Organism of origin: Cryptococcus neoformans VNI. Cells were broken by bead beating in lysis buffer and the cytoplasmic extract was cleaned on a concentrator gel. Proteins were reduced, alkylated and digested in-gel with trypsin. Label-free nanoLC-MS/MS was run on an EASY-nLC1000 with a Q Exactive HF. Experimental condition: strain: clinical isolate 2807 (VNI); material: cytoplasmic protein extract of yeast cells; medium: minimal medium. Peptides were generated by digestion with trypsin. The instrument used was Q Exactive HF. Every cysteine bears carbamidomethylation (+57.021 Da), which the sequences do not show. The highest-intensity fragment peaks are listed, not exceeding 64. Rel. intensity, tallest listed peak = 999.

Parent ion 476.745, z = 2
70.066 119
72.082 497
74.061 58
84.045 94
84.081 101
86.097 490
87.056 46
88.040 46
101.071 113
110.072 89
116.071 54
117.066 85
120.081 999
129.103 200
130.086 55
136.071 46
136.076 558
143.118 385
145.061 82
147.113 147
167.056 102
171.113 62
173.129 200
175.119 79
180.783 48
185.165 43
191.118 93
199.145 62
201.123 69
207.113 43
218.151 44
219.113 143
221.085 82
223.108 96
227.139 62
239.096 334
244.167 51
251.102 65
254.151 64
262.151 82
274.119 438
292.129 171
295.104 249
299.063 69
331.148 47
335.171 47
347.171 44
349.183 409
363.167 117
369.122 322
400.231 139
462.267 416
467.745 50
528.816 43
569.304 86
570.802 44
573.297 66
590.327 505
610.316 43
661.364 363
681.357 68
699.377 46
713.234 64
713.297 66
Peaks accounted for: 84.045 (imm(Q-17)) | 86.097 (imm(L/I)) | 101.071 (imm(Q)) | 117.066 (a2) | 120.081 (imm(F)) | 145.061 (b2) | 173.129 (int(LS-28)) | 175.119 (y1) | 191.118 (int(FA-28)) | 201.123 (int(LS)) | 219.113 (int(FA)) | 262.151 (y2) | 274.119 (b3-18) | 292.129 (b3) | 335.171 (a4) | 347.171 (int(FAQ)) | 349.183 (y3) | 363.167 (b4) | 462.267 (y4) | 467.745 (precursor-18^2+) | 573.297 (y5-17) | 590.327 (y5) | 661.364 (y6)
Proposed peptide: GSFAQLSSR
ID confidence: firm, 99%
PTMs: none
Calculated mass: 951.4774 Da
Intensity explained: 52%
Backbone bonds with an ion: 7 of 8
Protein match: Aminopeptidase 2 (CNAG_04009, J9VLP9)
Protein's organism: Cryptococcus neoformans